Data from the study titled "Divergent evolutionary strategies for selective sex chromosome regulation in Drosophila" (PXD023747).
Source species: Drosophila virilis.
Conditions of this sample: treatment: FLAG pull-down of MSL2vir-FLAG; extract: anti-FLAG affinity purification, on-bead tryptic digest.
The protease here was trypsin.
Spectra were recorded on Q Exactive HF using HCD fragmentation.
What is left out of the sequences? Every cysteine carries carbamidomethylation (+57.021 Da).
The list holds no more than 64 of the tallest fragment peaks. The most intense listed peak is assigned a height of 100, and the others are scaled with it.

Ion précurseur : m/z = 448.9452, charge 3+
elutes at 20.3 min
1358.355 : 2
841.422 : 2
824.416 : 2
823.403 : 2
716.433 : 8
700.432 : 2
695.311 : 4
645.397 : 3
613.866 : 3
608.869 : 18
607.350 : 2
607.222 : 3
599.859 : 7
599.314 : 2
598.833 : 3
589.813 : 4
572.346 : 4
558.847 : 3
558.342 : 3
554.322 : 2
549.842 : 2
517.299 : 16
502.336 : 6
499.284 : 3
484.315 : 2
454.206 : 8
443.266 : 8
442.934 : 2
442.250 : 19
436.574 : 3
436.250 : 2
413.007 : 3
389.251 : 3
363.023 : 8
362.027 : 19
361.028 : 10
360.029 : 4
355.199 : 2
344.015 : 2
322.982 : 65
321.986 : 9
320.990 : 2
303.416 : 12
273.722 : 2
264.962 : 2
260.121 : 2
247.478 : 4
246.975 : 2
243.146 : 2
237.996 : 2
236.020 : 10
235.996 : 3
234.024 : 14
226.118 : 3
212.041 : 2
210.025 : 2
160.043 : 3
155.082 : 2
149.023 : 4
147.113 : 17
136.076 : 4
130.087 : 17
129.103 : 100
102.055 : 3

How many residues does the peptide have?
13 residues in total.

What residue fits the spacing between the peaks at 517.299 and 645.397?
Observed difference: 128.098. Matching residue: lysine (K). Residue mass: 128.095.

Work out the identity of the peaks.
mz,ion
147.113,y1+ +K
517.299,y5+
645.397,y6+ +K
716.433,y7+ +A
558.342,y11++
608.869,y12++ +T
700.432,b7+
599.859,b12++
129.103,y1-H2O+
130.087,y1-NH3+
499.284,y5-H2O+
442.934,precursor-H2O+++
443.266,precursor-NH3+++
558.847,y11++ iso1

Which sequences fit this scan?
KTGTIKAKPTTAK
Confidence: near certain
Next best: nothing close

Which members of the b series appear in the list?
b7 and b12.

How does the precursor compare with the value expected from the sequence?
Taking 448.9452 as the calculated m/z, the error equals +0.1 ppm.

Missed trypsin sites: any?
Cleavage did not occur after K1 and K6; the total is 2.

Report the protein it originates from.
Histone H1.1 (His1.1, Q24704), residues 191 to 203 (not unique: other genes encoding it, 8).